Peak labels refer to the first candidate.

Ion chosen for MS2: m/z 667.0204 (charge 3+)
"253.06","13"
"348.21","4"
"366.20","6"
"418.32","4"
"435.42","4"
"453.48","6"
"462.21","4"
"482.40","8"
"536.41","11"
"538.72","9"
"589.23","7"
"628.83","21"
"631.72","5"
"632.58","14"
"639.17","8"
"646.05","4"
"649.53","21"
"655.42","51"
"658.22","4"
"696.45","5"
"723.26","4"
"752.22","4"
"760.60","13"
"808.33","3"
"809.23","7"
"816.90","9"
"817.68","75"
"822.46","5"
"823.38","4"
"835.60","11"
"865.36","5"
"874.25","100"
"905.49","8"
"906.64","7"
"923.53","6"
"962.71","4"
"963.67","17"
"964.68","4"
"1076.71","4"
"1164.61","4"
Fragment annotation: {"y3": 435.42, "y4": 536.41, "y5": 649.53, "y6": 835.60, "y8": 963.67, "y8^2": 482.40, "y9": 1076.71, "y11^2": 639.17, "y12^2": 696.45, "y13^2": 760.60, "y14^2": 817.68, "y15^2": 874.25, "y16^3": 628.83, "b2": 253.06, "b3": 366.20, "b7": 822.46, "b8": 923.53, "b11": 1164.61, "y5-17": 632.58, "b3-18": 348.21, "b8-18": 905.49, "b8-18^2": 453.48, "y8 13C": 964.68}
Top candidate: DHLNQDVTIGAWLTNK[Label:13C(6)15N(2)]R[Label:13C(6)15N(4)], 99%
Modified residues: a heavy SILAC label on K16 and a heavy SILAC label on R17
Chemical formula: C74[13C]12H137N21[15N]6O27
Source protein: Asparagine--tRNA ligase (asnS, A6QH05)
Position in protein: 10-26
Residues whose order the peaks leave open: G10-A11, N15-R17

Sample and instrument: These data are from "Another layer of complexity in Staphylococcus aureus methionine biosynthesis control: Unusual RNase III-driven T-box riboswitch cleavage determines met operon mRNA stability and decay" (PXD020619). Species: Staphylococcus aureus subsp. aureus str. Newman. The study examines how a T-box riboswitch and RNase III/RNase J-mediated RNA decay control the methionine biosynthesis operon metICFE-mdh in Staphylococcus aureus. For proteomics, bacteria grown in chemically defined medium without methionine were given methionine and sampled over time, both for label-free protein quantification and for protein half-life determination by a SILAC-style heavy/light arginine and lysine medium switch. Experimental condition: strain: Newman; material: cells; medium: chemically defined medium without methionine; treatment: methionine addition after methionine deprivation; dose: 10 mM methionine. Digestion of the proteins employed trypsin. Expect fragment mass errors of up to 0.5 m/z.